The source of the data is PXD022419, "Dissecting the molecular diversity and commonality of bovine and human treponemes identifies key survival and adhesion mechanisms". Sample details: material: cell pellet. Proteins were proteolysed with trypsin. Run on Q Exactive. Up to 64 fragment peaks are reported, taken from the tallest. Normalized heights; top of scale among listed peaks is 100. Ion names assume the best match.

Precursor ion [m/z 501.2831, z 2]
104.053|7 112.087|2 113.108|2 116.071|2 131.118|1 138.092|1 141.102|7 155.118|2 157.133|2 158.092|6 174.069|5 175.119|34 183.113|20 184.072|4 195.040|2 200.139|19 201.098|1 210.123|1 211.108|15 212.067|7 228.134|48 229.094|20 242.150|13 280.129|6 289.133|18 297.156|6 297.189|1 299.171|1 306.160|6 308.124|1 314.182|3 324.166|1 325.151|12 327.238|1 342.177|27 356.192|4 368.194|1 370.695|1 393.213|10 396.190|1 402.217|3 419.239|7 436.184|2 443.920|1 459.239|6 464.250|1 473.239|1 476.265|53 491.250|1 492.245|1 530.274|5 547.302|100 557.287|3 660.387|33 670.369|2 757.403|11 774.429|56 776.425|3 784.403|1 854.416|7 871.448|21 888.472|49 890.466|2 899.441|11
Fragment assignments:
- 547.302: y5
- 774.429: y7
- 476.265: y4
- 888.472: y8
- 228.134: b2
- 175.119: y1
- 660.387: y6
- 342.177: b3
- 871.448: y8-NH3
- 229.094: int. NN
- 200.139: a2
- 289.133: y2-NH3
- 211.108: b2-NH3
- 242.150: int. LAG
- 325.151: b3-NH3
- 757.403: y7-NH3
- 419.239: y3
- 104.053: M immonium
- 459.239: y4-NH3
- 158.092: y1-NH3
- 306.160: y2
- 530.274: y5-NH3
- 356.192: int. NLAG
- 314.182: a3
- 402.217: y3-NH3
- 112.087: R-NH3 immonium
- 324.166: b3-H2O
- 201.098: int. NN-CO
- 210.123: b2-H2O
- 299.171: int. NLA
Ranked matches: {"INNLAGLMR": "99%"}
Mods: none; Molecular formula: C42H76N14O12S; Precursor error: +2.9 ppm; Share of listed intensity explained: 83%; Bonds covered: 8 of 8; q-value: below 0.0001; Measured neutral mass: 1000.552 Da; Stretches of unproven order: none